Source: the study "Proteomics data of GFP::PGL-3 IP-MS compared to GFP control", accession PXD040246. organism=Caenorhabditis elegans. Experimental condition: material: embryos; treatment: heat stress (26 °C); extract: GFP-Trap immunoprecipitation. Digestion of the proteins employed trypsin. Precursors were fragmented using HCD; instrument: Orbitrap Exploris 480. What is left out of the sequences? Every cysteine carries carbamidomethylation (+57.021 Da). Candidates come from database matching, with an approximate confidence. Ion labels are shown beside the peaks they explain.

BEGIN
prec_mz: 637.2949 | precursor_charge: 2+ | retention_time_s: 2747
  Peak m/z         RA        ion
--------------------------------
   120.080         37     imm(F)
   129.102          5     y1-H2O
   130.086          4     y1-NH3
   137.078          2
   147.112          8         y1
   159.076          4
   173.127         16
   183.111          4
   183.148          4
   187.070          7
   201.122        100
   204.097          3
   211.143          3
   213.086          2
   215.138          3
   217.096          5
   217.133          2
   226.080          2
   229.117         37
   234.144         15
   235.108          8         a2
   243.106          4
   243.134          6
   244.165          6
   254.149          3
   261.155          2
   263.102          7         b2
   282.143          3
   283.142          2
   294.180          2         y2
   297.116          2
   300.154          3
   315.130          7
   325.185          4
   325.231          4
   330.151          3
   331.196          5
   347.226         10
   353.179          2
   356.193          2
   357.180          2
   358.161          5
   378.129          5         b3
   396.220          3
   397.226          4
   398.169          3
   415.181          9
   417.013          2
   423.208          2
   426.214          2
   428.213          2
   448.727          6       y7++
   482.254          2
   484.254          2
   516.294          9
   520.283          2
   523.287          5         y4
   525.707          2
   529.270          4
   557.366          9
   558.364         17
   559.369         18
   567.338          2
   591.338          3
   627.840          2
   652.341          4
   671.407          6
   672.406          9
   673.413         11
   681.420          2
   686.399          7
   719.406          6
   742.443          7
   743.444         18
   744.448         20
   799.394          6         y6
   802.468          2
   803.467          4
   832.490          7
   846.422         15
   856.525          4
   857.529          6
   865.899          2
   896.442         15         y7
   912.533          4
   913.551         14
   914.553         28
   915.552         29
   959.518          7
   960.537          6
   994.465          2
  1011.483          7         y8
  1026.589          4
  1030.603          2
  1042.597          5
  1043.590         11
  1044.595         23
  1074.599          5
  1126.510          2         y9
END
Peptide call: FDDPFETQFK [strong, 90%]
Modified residues: none; Calculated monoisotopic mass: 1272.5663 Da; Error: +7.0 ppm; Source protein: Uncharacterized protein mtre-1 (mtre-1, Q09347); Protein's organism: Caenorhabditis elegans; Observed mass: 1272.575 Da; Order not shown by the fragments: F5-E6, T7-Q8